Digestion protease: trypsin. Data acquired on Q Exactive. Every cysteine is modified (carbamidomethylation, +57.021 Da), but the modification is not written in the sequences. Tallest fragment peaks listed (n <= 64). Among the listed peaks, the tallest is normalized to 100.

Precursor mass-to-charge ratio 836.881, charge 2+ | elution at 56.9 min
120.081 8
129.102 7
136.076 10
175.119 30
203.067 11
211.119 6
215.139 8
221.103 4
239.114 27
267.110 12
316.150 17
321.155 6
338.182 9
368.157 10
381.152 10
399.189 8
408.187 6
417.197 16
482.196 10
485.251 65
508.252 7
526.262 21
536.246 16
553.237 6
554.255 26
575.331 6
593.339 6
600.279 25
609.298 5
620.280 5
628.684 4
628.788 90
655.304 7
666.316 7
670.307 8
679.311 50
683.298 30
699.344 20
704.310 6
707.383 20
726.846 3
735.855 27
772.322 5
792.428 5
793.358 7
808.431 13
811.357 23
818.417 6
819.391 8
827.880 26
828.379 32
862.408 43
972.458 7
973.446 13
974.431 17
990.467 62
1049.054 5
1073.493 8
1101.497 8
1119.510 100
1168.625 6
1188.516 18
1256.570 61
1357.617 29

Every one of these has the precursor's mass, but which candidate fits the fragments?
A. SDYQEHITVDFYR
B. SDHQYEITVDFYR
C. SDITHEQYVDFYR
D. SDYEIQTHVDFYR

C.

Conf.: confident
Peak annotations: immonium F = 120.081 | immonium Y = 136.076 | y1 = 175.119 | b2 = 203.067 | internal TH-CO = 211.119 | internal IT = 215.139 | internal TH-H2O = 221.103 | internal TH = 239.114 | internal HE = 267.110 | b3 = 316.150 | y2-NH3 = 321.155 | y2 = 338.182 | internal THE = 368.157 | b4-H2O = 399.189 | b4 = 417.197 | y3 = 485.251 | a5 = 526.262 | b5-H2O = 536.246 | b5 = 554.255 | y4 = 600.279 | y9-NH3++ = 620.280 | y9++ = 628.788 | a6 = 655.304 | y10-H2O++ = 670.307 | y10++ = 679.311 | b6 = 683.298 | y5 = 699.344 | y11-H2O++ = 726.846 | y11++ = 735.855 | b7 = 811.357 | parent-H2O++ = 827.880 | parent-H2O++ 13C = 828.379 | y6 = 862.408 | y7-H2O = 972.458 | y7-NH3 = 973.446 | y7 = 990.467 | b9 = 1073.493 | y8-H2O = 1101.497 | y8 = 1119.510 | b10 = 1188.516 | y9 = 1256.570 | y10 = 1357.617